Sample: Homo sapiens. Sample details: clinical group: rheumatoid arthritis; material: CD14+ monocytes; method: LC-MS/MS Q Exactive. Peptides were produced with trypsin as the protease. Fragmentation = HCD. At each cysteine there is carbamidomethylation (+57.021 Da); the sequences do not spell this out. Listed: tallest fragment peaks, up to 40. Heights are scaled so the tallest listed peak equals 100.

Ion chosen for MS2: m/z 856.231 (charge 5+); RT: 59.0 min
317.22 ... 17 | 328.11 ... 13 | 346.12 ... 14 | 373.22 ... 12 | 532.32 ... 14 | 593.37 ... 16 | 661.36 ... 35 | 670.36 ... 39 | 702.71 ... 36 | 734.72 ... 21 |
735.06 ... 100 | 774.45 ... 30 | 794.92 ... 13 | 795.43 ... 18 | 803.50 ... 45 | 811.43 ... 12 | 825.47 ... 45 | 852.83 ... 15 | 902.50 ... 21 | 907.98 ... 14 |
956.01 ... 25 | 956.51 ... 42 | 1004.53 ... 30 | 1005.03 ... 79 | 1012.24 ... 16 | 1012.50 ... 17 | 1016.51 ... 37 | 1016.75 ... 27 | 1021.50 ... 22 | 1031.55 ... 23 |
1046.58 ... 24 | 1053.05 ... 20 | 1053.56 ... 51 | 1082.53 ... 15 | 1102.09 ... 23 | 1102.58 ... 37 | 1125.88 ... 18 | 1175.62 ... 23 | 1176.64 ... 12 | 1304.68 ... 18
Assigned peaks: [(532.32, "y4"), (661.36, "y5"), (774.45, "y6"), (902.50, "y7"), (1021.50, "b9-H2O"), (1031.55, "y8"), (1082.53, "b28 3+"), (1102.58, "y9")]
Possible peptides: {"TLEEEAKTHEAQIQEMRQKHSQAVEELAEQLEQTKR selected as M+1": 0.60}